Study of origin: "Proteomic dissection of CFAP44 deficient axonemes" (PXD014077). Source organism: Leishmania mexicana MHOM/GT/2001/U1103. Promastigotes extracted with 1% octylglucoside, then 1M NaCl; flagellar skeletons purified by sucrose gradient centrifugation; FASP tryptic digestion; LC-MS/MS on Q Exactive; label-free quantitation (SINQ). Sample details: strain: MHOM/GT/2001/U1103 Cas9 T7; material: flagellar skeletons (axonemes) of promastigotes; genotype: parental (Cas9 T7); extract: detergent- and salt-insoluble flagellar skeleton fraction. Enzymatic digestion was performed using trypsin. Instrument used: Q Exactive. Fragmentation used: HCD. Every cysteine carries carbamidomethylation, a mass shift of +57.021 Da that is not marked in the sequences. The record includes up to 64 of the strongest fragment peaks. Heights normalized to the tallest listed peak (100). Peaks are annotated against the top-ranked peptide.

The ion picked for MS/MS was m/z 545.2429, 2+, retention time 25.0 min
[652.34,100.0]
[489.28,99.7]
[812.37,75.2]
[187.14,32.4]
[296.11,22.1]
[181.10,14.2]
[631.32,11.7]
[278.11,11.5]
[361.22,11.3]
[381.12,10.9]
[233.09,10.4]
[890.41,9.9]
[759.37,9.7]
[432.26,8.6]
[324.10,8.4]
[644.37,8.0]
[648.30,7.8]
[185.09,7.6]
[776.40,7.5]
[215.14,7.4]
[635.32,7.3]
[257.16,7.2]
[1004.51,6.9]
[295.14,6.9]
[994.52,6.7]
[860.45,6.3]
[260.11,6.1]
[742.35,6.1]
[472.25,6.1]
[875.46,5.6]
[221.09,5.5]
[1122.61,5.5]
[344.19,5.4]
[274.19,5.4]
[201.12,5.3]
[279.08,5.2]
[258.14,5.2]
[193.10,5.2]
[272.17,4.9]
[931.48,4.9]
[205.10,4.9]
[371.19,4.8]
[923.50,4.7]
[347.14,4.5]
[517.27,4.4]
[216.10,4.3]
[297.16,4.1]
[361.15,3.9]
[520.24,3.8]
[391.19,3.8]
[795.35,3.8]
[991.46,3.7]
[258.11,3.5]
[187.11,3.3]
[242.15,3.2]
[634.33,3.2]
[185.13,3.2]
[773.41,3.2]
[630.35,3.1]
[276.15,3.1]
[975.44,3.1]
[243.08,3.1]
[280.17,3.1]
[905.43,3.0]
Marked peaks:
  274.19 y2 +VR
  361.22 y3 +S
  432.26 y4 +A
  489.28 y5 +G
  652.34 y6 +Y
  812.37 y7 +C
  975.44 y8 +Y
  278.11 b3 +GGY
  257.16 y2-17
  344.19 y3-17
  472.25 y5-17
  634.33 y6-18
  635.32 y6-17
  795.35 y7-17
  260.11 b3-18
  187.11 SV internal
  193.10 GY-28 internal
  216.10 GAS internal
  221.09 GY internal
  258.14 ASV internal
  296.11 YC-28 internal
  324.10 YC internal
  381.12 GYC internal
Likeliest peptide: GGYCYGASVR (prob. 99%)
Modified residues: only the fixed ones | Monoisotopic mass: 1088.4709 Da | Precursor mass error: +0.3 ppm | Share of listed intensity explained: 61% | Backbone bonds with an ion: 7 of 9 | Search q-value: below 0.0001 | Source protein: Uncharacterized protein (LMXM_04_0050, E9AJY9) | Protein positions: 326-335 | Residues the ladder does not order: V9-R10
Probable co-eluting peptide: VTMQNLNDR, charge 2, m/z 545.77; its peaks: b2 201.12, y4 517.27, y5 631.32, y6 759.37, y7 890.41, y8 991.46